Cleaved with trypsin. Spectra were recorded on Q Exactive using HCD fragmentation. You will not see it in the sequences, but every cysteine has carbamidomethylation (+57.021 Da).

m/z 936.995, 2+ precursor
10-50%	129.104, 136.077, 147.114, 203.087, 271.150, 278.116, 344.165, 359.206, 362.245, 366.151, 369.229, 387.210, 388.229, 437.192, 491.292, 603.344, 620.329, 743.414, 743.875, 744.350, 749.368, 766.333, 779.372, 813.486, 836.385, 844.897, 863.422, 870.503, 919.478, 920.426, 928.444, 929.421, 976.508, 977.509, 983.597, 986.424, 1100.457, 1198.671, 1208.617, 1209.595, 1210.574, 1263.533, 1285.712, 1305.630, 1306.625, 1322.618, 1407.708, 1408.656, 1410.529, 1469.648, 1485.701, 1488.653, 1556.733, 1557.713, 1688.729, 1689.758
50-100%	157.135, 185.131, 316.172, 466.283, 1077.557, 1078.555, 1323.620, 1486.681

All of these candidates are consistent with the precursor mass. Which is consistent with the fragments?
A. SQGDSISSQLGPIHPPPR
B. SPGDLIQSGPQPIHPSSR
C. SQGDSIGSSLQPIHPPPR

A, i.e. SQGDSISSQLGPIHPPPR.

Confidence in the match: confident, 99%
Explained peaks: {"369.229": "y3", "466.283": "y4", "603.344": "y5", "743.414": "y14^2", "743.875": "b15-H2O^2", "813.486": "y7", "870.503": "y8", "983.597": "y9", "1198.671": "y11", "1285.712": "y12", "1407.708": "b14"}